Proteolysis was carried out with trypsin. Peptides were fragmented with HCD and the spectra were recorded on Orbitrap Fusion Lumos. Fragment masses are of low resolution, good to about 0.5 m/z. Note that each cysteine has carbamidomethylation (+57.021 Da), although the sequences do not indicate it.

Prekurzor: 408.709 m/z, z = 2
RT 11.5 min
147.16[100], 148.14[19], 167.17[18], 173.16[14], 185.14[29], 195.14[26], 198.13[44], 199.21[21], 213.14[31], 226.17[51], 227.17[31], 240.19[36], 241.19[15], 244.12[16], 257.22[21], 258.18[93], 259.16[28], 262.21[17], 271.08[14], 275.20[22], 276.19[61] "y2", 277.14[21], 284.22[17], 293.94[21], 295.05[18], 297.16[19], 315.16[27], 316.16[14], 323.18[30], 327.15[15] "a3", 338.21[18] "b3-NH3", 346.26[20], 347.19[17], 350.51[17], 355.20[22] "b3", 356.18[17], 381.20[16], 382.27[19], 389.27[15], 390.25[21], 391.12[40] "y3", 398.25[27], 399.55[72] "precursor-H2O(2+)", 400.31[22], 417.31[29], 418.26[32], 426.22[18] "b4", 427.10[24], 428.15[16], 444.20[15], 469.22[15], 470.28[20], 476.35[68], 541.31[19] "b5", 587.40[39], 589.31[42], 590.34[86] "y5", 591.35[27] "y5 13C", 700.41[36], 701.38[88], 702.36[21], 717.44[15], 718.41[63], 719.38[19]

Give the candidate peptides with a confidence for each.
ILQADQE
Match confidence: 0.95
Competing matches: n/a

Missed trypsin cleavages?
The peptide contains none.

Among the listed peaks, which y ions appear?
y2, y3 and y5.

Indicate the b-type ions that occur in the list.
b3, b4 and b5.

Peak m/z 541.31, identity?
Ion: b5. m/z: 541.31. Corresponds to the first 5 residues (ILQAD), charge 1+.